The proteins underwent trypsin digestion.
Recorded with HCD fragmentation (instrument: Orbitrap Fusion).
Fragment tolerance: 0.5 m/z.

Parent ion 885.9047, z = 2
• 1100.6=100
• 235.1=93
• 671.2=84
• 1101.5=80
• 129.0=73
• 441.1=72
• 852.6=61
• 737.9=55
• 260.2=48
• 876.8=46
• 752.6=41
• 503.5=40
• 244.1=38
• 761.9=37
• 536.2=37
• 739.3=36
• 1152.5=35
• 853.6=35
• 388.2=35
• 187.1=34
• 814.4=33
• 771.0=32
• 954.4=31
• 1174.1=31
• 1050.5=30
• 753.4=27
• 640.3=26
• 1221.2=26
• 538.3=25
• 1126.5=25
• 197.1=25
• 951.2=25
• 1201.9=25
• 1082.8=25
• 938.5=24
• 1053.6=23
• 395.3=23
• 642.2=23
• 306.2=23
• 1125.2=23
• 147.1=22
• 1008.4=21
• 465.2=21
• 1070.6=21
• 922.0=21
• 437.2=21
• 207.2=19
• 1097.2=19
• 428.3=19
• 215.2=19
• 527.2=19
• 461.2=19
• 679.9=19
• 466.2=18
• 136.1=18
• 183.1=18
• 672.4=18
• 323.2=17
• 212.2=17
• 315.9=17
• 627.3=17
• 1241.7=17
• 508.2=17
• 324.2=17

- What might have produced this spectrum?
  DDPHAC(diox)YSTVFDKLK (90%)

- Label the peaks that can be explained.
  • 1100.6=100 y9+
• 235.1=93 none
• 671.2=84 b6+
• 1101.5=80 y9+ isotope
• 129.0=73 y1-H2O+
• 441.1=72 none
• 852.6=61 none
• 737.9=55 none
• 260.2=48 y2+
• 876.8=46 p-H2O++
• 752.6=41 none
• 503.5=40 none
• 244.1=38 none
• 761.9=37 none
• 536.2=37 b5+
• 739.3=36 none
• 1152.5=35 none
• 853.6=35 none
• 388.2=35 y3+
• 187.1=34 none
• 814.4=33 none
• 771.0=32 y13++
• 954.4=31 none
• 1174.1=31 none
• 1050.5=30 none
• 753.4=27 none
• 640.3=26 none
• 1221.2=26 none
• 538.3=25 none
• 1126.5=25 none
• 197.1=25 none
• 951.2=25 none
• 1201.9=25 none
• 1082.8=25 none
• 938.5=24 none
• 1053.6=23 none
• 395.3=23 none
• 642.2=23 none
• 306.2=23 none
• 1125.2=23 none
• 147.1=22 y1+
• 1008.4=21 none
• 465.2=21 b4+
• 1070.6=21 none
• 922.0=21 none
• 437.2=21 a4+
• 207.2=19 none
• 1097.2=19 none
• 428.3=19 none
• 215.2=19 none
• 527.2=19 none
• 461.2=19 none
• 679.9=19 none
• 466.2=18 none
• 136.1=18 Imm-Y
• 183.1=18 none
• 672.4=18 none
• 323.2=17 none
• 212.2=17 none
• 315.9=17 none
• 627.3=17 none
• 1241.7=17 none
• 508.2=17 a5+
• 324.2=17 none

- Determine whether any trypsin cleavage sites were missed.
  1 found, after K13.

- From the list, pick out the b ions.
  b4, b5 and b6.